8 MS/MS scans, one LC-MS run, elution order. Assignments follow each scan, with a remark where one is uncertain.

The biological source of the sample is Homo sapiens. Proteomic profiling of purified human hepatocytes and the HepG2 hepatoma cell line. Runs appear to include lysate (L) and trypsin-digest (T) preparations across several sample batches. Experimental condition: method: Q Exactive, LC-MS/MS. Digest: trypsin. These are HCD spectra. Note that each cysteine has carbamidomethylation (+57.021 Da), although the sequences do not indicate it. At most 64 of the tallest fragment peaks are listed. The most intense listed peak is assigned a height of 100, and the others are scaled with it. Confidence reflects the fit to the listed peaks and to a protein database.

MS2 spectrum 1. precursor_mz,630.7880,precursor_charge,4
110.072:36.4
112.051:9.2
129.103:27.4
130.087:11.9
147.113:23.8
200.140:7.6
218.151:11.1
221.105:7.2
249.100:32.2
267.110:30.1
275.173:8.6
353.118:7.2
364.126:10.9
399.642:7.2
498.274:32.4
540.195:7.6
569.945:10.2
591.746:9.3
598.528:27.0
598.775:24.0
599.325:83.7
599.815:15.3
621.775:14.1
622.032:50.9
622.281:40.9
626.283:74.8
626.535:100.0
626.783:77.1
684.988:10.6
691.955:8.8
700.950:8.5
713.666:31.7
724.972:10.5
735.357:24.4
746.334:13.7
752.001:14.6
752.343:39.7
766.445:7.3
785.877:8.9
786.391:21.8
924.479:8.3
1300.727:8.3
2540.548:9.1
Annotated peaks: 147.113 -> y1 +K | 218.151 -> y2 +A | 498.274 -> y9 2+ | 735.357 -> y14 2+ | 785.877 -> y15 2+ +T | 569.945 -> y16 3+ +H | 713.666 -> y21 3+ | 752.001 -> y22 3+ +D | 267.110 -> b2 +EH | 129.103 -> y1-H2O | 130.087 -> y1-NH3 | 200.140 -> y2-H2O | 249.100 -> b2-H2O | 364.126 -> b3-H2O | 626.283 -> p-H2O 4+ | 626.535 -> p-NH3 4+ | 110.072 -> imm. H | 626.783 -> p-NH3 4+ M+1
Peptide call: EHDSAEGSHTSGQSN[+0.9840]GRDHQALAK
Chance of being right: 85%
Runners-up: none close
Molecular formula: C99H154N36O42
Monoisotopic mass: 2519.1021 Da
Precursor error: +8.2 ppm
Share of listed intensity explained: 55%

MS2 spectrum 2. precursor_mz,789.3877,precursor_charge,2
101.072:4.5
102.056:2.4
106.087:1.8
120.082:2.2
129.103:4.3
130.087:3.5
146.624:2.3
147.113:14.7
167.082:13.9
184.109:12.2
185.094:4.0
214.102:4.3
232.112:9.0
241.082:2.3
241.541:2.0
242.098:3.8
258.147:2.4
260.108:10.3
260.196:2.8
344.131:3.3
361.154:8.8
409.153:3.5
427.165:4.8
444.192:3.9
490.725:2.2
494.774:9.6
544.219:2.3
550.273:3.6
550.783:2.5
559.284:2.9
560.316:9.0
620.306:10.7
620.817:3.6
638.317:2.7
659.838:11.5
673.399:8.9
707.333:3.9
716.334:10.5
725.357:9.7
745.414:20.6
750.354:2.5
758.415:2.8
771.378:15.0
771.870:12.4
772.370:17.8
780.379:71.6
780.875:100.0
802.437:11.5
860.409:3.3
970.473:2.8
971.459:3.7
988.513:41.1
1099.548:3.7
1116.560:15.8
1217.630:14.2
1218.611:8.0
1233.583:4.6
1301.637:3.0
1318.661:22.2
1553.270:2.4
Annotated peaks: 147.113 -> y1 +K | 560.316 -> y4 +REQ | 673.399 -> y5 +L | 802.437 -> y6 +E | 988.513 -> y8 +GE | 1116.560 -> y9 +Q | 1217.630 -> y10 +T | 1318.661 -> y11 +T | 659.838 -> y11 2+ | 725.357 -> y12 2+ +M | 260.108 -> b2 +QM | 361.154 -> b3 +T | 716.334 -> b12 2+ | 129.103 -> y1-H2O | 130.087 -> y1-NH3 | 258.147 -> y2-NH3 | 1099.548 -> y9-NH3 | 550.273 -> y9-NH3 2+ | 1301.637 -> y11-NH3 | 242.098 -> b2-H2O | 344.131 -> b3-NH3 | 444.192 -> b4-H2O | 707.333 -> b12-H2O 2+ | 101.072 -> a1 | 232.112 -> a2 | 780.379 -> p-H2O 2+ | 780.875 -> p-NH3 2+ | 102.056 -> imm. E
Peptide call: QMTTQGEELREQK
Chance of being right: 99%
Runners-up: none close
Molecular formula: C63H108N20O25S
Monoisotopic mass: 1576.7515 Da
Precursor error: +5.9 ppm
Share of listed intensity explained: 69%

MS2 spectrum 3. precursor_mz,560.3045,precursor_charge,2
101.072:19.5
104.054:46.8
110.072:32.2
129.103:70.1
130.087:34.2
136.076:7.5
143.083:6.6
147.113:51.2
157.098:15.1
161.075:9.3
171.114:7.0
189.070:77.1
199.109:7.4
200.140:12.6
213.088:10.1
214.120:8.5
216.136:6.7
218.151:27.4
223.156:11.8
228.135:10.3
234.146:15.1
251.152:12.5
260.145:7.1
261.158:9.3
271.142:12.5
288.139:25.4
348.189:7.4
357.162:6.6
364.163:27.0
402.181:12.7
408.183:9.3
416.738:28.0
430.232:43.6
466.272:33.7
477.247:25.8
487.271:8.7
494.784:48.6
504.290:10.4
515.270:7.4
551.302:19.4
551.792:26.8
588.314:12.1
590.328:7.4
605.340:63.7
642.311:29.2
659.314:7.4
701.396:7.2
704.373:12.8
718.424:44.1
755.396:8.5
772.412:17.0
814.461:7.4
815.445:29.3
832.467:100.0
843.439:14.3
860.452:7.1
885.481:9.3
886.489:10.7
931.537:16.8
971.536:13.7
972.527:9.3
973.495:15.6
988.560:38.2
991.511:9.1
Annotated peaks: 147.113 -> y1 +K | 261.158 -> y2 +N | 348.189 -> y3 +S | 504.290 -> y4 +R | 605.340 -> y5 +T | 718.424 -> y6 +L | 832.467 -> y7 +N | 416.738 -> y7 2+ | 931.537 -> y8 +V | 466.272 -> y8 2+ | 988.560 -> y9 +G | 494.784 -> y9 2+ | 189.070 -> b2 +MG | 288.139 -> b3 +V | 402.181 -> b4 +N | 515.270 -> b5 +L | 772.412 -> b7 +TR | 430.232 -> b8 2+ +S | 973.495 -> b9 +N | 129.103 -> y1-H2O | 130.087 -> y1-NH3 | 588.314 -> y5-NH3 | 701.396 -> y6-NH3 | 814.461 -> y7-H2O | 815.445 -> y7-NH3 | 971.536 -> y9-NH3 | 755.396 -> b7-NH3 | 161.075 -> a2 | 260.145 -> a3 | 487.271 -> a5 | 551.302 -> p-H2O 2+ | 551.792 -> p-NH3 2+ | 157.098 -> GV internal | 200.140 -> NL-CO internal | 214.120 -> VN internal | 228.135 -> NL internal | 271.142 -> GVN internal | 104.054 -> imm. M
Peptide call: MGVNLTRSNK
Chance of being right: 99%
Runners-up: none close
Molecular formula: C45H82N16O15S
Monoisotopic mass: 1118.5866 Da
Precursor error: +7.0 ppm
Share of listed intensity explained: 74%

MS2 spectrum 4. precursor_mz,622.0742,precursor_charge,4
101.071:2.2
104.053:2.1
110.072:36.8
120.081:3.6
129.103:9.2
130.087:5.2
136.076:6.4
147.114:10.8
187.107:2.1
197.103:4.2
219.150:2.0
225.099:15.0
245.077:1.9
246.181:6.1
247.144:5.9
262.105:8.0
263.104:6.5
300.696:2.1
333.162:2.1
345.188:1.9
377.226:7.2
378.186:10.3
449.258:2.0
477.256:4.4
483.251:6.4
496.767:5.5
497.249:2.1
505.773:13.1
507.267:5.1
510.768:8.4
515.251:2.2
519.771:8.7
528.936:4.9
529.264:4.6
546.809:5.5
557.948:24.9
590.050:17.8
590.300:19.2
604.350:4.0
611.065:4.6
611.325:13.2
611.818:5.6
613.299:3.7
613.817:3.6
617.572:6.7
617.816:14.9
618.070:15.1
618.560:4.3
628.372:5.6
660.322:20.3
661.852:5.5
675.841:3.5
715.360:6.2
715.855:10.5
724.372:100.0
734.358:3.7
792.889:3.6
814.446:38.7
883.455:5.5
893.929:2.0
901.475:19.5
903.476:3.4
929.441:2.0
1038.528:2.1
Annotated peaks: 147.114 -> y1 +K | 611.325 -> y10 2+ | 675.841 -> y11 2+ +E | 724.372 -> y12 2+ +P | 483.251 -> y12 3+ | 792.889 -> y13 2+ +H | 528.936 -> y13 3+ | 557.948 -> y14 3+ +S | 893.929 -> y15 2+ +D | 929.441 -> y16 2+ +A | 345.188 -> b3 +TSR | 628.372 -> b6 +ALV | 814.446 -> b8 +AD | 901.475 -> b9 +S | 1038.528 -> b10 +H | 519.771 -> b10 2+ | 129.103 -> y1-H2O | 130.087 -> y1-NH3 | 715.360 -> y12-H2O 2+ | 715.855 -> y12-NH3 2+ | 883.455 -> b9-H2O | 510.768 -> b10-H2O 2+ | 617.572 -> p-H2O 4+ | 617.816 -> p-NH3 4+ | 197.103 -> SH-CO internal | 225.099 -> SH internal | 101.071 -> imm. Q | 104.053 -> imm. M | 110.072 -> imm. H | 618.070 -> p-NH3 4+ M+1
Peptide call: TSRALVADSHPESERISMRQSK
Chance of being right: 90%
Runners-up: none close
Molecular formula: C101H173N35O36S
Monoisotopic mass: 2484.2503 Da
Precursor error: +7.0 ppm
Share of listed intensity explained: 66%

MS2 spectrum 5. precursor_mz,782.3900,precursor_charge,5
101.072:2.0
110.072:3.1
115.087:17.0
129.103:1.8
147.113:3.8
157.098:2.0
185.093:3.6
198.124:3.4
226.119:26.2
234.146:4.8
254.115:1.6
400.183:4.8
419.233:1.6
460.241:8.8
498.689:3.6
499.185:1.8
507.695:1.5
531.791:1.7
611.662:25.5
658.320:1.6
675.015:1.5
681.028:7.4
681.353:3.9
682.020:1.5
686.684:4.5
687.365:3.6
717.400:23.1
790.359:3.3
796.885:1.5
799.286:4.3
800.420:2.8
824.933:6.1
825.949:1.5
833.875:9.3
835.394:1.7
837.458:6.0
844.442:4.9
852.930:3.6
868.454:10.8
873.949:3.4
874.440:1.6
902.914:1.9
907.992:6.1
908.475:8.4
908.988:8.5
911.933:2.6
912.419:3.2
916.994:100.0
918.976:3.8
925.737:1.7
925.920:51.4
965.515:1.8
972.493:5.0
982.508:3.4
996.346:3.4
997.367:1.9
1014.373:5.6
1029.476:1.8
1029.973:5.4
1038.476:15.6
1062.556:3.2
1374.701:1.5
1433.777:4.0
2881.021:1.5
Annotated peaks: 147.113 -> y1 +K | 234.146 -> y2 +S | 460.241 -> y4 +PE | 982.508 -> y8 | 1433.777 -> y12 | 717.400 -> y12 2+ | 824.933 -> y14 2+ +SQ | 868.454 -> y15 2+ +S | 916.994 -> y16 2+ +P | 611.662 -> y16 3+ | 965.515 -> y26 3+ | 799.286 -> b7 | 1014.373 -> b9 +QS | 507.695 -> b9 2+ | 790.359 -> b14 2+ | 833.875 -> b15 2+ +S | 925.920 -> b17 2+ +PS | 1038.476 -> b19 2+ +PQ | 129.103 -> y1-H2O | 907.992 -> y16-H2O 2+ | 908.475 -> y16-NH3 2+ | 972.493 -> y17-NH3 2+ | 498.689 -> b9-H2O 2+ | 499.185 -> b9-NH3 2+ | 1029.476 -> b19-H2O 2+ | 1029.973 -> b19-NH3 2+ | 157.098 -> SP-CO internal | 185.093 -> SP internal | 198.124 -> PQ-CO internal | 226.119 -> PQ internal | 400.183 -> QPSS internal | 101.072 -> imm. Q | 110.072 -> imm. H
Peptide call: EESHSNDQSPQIRASPSPQPSSQPLQIHRQTPESK
Chance of being right: 90%
Runners-up: none close
Molecular formula: C162H259N53O60
Monoisotopic mass: 3906.8845 Da
Precursor error: +7.4 ppm
Share of listed intensity explained: 77%

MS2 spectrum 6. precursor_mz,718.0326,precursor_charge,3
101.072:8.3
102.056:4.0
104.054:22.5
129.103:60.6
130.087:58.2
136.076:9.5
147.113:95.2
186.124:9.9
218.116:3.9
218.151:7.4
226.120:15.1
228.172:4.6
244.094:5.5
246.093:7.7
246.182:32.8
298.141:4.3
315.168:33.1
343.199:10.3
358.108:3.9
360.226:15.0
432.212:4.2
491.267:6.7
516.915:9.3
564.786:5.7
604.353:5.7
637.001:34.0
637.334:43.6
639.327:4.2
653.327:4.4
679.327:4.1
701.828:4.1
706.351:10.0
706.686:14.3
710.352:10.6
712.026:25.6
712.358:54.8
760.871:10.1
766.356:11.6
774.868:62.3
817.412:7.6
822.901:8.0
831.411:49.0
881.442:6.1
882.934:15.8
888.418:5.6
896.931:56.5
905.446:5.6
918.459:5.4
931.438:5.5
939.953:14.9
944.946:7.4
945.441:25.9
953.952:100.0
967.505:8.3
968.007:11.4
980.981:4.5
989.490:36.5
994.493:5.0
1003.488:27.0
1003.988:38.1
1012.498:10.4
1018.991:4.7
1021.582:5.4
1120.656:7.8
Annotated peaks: 147.113 -> y1 +K | 246.182 -> y2 +V | 360.226 -> y3 +N | 491.267 -> y4 +M | 604.353 -> y5 +L | 637.001 -> y15 3+ | 244.094 -> b2 +QD | 564.786 -> b9 2+ | 710.352 -> b11 2+ +YQ | 774.868 -> b12 2+ +E | 831.411 -> b13 2+ +L | 896.931 -> b14 2+ +M | 953.952 -> b15 2+ +N | 1003.488 -> b16 2+ +V | 129.103 -> y1-H2O | 130.087 -> y1-NH3 | 228.172 -> y2-H2O | 343.199 -> y3-NH3 | 1003.988 -> y16-NH3 2+ | 358.108 -> b3-NH3 | 701.828 -> b11-NH3 2+ | 766.356 -> b12-NH3 2+ | 822.901 -> b13-NH3 2+ | 888.418 -> b14-NH3 2+ | 944.946 -> b15-H2O 2+ | 945.441 -> b15-NH3 2+ | 101.072 -> a1 | 712.026 -> p-H2O 3+ | 712.358 -> p-NH3 3+ | 246.093 -> MN internal | 102.056 -> imm. E | 104.054 -> imm. M | 136.076 -> imm. Y | 637.334 -> y15 3+ M+1
Peptide call: QDMARQLREYQELMNVK
Chance of being right: 55%
Runners-up: QDMARQ[+0.9840]LRKYQELMNVK [20%]; QDMARQLRKYQ[+0.9840]ELMNVK [10%]

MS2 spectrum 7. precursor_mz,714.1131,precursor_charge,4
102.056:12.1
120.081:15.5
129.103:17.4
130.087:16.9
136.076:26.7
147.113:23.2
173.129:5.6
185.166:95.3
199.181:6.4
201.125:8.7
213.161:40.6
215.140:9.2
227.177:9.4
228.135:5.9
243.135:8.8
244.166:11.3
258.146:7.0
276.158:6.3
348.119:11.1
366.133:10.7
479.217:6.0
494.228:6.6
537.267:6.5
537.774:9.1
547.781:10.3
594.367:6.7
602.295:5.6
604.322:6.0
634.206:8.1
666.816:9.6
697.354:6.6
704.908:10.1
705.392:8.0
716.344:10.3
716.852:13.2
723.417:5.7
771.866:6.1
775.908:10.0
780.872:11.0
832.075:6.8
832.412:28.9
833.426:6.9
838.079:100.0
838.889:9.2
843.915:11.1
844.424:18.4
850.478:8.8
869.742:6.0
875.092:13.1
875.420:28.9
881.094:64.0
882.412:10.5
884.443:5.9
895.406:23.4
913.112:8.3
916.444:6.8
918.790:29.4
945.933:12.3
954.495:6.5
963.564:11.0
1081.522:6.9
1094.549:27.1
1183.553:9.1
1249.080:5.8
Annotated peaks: 147.113 -> y1 +K | 276.158 -> y2 +E | 537.267 -> y4 +FN | 537.774 -> y8 2+ | 602.295 -> y9 2+ +E | 666.816 -> y10 2+ +E | 716.344 -> y11 2+ +V | 780.872 -> y12 2+ +E | 895.406 -> y14 2+ +ND | 945.933 -> y15 2+ +T | 838.079 -> y21 3+ | 881.094 -> y22 3+ +E | 918.790 -> y23 3+ +I | 213.161 -> b2 +VI | 850.478 -> b8 | 963.564 -> b9 +L | 129.103 -> y1-H2O | 130.087 -> y1-NH3 | 258.146 -> y2-H2O | 771.866 -> y12-H2O 2+ | 185.166 -> a2 | 173.129 -> SL-CO internal | 201.125 -> SL internal | 215.140 -> LT internal | 243.135 -> IE internal | 102.056 -> imm. E | 120.081 -> imm. F | 136.076 -> imm. Y | 716.852 -> y11 2+ M+1
Peptide call: VIEPRAPSLTNDEVEEFRAYFNEK
Chance of being right: 99%
Runners-up: none close
Molecular formula: C127H193N33O42
Monoisotopic mass: 2852.3981 Da
Precursor error: +8.8 ppm
Share of listed intensity explained: 63%

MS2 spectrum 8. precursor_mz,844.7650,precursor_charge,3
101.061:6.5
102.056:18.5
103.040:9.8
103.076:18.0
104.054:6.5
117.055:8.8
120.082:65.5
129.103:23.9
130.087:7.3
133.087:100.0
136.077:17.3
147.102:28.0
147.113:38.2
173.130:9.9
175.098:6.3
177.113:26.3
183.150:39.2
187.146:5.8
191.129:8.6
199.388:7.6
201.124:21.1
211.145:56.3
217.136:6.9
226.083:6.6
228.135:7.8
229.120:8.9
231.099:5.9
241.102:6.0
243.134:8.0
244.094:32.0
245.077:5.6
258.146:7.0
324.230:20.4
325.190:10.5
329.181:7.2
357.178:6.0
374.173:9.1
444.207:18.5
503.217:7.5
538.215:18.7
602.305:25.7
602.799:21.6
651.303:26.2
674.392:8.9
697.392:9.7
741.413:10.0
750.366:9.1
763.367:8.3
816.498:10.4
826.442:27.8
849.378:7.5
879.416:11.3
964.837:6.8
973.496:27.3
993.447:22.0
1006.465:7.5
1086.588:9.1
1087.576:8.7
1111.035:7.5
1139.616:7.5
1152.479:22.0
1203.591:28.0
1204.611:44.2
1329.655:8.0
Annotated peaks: 147.113 -> y1 +K | 538.215 -> y4 +EM[+15.9949]D | 651.303 -> y5 +L | 750.366 -> y6 +V | 879.416 -> y7 +E | 993.447 -> y8 +N | 1203.591 -> y10 +PL | 602.305 -> y10 2+ | 211.145 -> b2 +PL | 324.230 -> b3 +I | 697.392 -> b6 +PFE | 826.442 -> b7 +E | 973.496 -> b8 +F | 1086.588 -> b9 +I | 1329.655 -> b11 +NE | 129.103 -> y1-H2O | 130.087 -> y1-NH3 | 183.150 -> a2 | 201.124 -> EV-CO internal | 226.083 -> NE-H2O internal | 228.135 -> IN internal | 229.120 -> EV internal | 243.134 -> LE internal | 244.094 -> NE internal | 325.190 -> PLN internal | 357.178 -> INE internal | 374.173 -> PFE internal | 503.217 -> PFEE internal | 763.367 -> PFEEFI internal | 102.056 -> imm. E | 104.054 -> imm. M | 120.082 -> imm. F
Peptide call: PLIPFEEFINEPLNEVLEM[+15.9949]DK
Chance of being right: 99%
Runners-up: none close
Molecular formula: C116H178N24O37S
Monoisotopic mass: 2531.2505 Da
Precursor error: +8.9 ppm
Share of listed intensity explained: 57%